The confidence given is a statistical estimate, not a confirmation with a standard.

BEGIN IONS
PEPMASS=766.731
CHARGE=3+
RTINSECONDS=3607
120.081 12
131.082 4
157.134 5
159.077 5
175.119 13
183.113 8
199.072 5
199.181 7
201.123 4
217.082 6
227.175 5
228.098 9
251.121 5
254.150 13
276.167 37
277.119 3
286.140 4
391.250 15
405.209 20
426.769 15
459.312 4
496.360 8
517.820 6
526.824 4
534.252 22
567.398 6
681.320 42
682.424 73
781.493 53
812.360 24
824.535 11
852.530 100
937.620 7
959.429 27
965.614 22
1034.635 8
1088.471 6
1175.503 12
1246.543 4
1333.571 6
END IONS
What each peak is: 175.119 is y(1), 276.167 is y(2), 405.209 is y(3), 534.252 is y(4), 681.320 is y(5), 812.360 is y(6), 959.429 is y(7), 1088.471 is y(8), 1175.503 is y(9), 1246.543 is y(10), 1333.571 is y(11), 496.360 is b(4), 567.398 is b(5), 682.424 is b(6), 781.493 is b(7), 391.250 is b(7)^2, 852.530 is b(8), 426.769 is b(8)^2, 965.614 is b(9), 526.824 is b(10)^2, 1034.635 is b(10)-H2O, 517.820 is b(10)-H2O^2, 824.535 is a(8), 937.620 is a(9), 131.082 is internal SA-CO, 159.077 is internal SA, 183.113 is internal IS-H2O, 199.072 is internal SE-H2O, 199.181 is internal LL-CO, 201.123 is internal IS, 217.082 is internal SE, 227.175 is internal LL, 277.119 is internal EF, 286.140 is internal ADV, 120.081 is imm. F
Proposed sequence: RLLIADVAISASEFMFEETR (near certain)
Modifications: none
Chemical formula: C102H164N26O32S
Monoisotopic mass: 2297.1726 Da
Bond coverage: 16 of 19
Protein: Long-chain specific acyl-CoA dehydrogenase, mitochondrial (ACADL, P28330)
Organism: Homo sapiens
Observed mass: 2297.171 Da
Residues whose order the peaks leave open: R1-I4

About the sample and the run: Taxonomy: Homo sapiens. Fragmented using HCD.